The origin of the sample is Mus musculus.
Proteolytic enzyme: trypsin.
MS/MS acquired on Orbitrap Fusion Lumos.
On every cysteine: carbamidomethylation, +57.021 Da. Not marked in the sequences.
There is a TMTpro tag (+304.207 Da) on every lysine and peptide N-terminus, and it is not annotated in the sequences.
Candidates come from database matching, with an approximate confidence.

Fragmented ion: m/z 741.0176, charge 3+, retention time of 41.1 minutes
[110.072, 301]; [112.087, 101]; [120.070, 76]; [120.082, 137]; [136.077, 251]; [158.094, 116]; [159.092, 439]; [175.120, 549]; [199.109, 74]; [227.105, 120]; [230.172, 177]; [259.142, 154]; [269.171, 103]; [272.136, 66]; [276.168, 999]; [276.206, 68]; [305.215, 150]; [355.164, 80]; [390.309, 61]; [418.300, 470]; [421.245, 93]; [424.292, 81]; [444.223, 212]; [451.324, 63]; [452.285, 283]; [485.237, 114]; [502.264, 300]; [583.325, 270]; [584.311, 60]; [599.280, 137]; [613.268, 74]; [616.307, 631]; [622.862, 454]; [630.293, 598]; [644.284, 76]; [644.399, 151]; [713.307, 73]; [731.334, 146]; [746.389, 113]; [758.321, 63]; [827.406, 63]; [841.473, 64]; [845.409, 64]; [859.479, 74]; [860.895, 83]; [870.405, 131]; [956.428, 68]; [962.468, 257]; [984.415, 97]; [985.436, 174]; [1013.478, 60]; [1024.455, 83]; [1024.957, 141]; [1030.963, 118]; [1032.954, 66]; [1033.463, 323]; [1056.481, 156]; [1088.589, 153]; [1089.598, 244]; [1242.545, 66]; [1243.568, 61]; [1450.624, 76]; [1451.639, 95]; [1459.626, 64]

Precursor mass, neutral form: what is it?
The value is 2220.031 Da, the product of (m/z − 1.00728) and 3.

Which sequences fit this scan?
FMYTDWADRDNPETR
Reliability: 0.99

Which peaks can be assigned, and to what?
175.120 -> y_1, 276.168 -> y_2, 502.264 -> y_4, 616.307 -> y_5, 731.334 -> y_6, 444.223 -> y_7^2+, 630.293 -> y_10^2+, 452.285 -> b_1, 583.325 -> b_2, 746.389 -> b_3, 962.468 -> b_5, 158.094 -> y_1-NH3, 259.142 -> y_2-NH3, 485.237 -> y_4-NH3, 599.280 -> y_5-NH3, 870.405 -> y_7-NH3, 985.436 -> y_8-NH3, 1056.481 -> y_9-NH3, 1242.545 -> y_10-NH3, 424.292 -> a_1, 199.109 -> int PE-CO, 227.105 -> int PE, 272.136 -> int DR, 112.087 -> imm. R-NH3, 120.082 -> imm. F, 136.077 -> imm. Y, 159.092 -> imm. W, 305.215 -> tag ion

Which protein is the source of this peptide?
Neuroligin-3 (Nlgn3, Q8BYM5), residues 433 to 447; number of other genes with the same peptide: 1.